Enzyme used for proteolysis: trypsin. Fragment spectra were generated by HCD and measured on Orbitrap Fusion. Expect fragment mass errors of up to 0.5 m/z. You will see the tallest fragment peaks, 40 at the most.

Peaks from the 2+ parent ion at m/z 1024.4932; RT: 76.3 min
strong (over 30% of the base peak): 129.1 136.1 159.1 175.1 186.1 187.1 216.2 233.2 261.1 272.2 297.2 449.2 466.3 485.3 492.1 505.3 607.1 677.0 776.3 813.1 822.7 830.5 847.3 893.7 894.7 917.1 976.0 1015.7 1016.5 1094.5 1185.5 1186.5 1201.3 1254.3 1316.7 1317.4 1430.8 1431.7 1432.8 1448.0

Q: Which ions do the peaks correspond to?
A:
y_1+	175.1
y_4+	492.1
y_8+	893.7
y_10+	1185.5
y_11+	1316.7
y_12+	1430.8
b_2+	261.1
b_4+	505.3
a_2+	233.2
parent-H2O++	1015.7
imm(Y)	136.1
y_8+ M+1	894.7
y_10+ M+1	1186.5
y_12+ M+1	1431.7

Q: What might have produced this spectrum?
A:
- FIEDLNMYEASKDGLFR: 99%

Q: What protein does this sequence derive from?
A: LIM domain-containing protein 1 (LIMD1, Q9UGP4), residues 14 to 30.

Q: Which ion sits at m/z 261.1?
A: That's b_2+ at m/z 261.1, in other words the first 2 residues (FI), charge 1+.

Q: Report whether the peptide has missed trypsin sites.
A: 1 left uncut: after K12.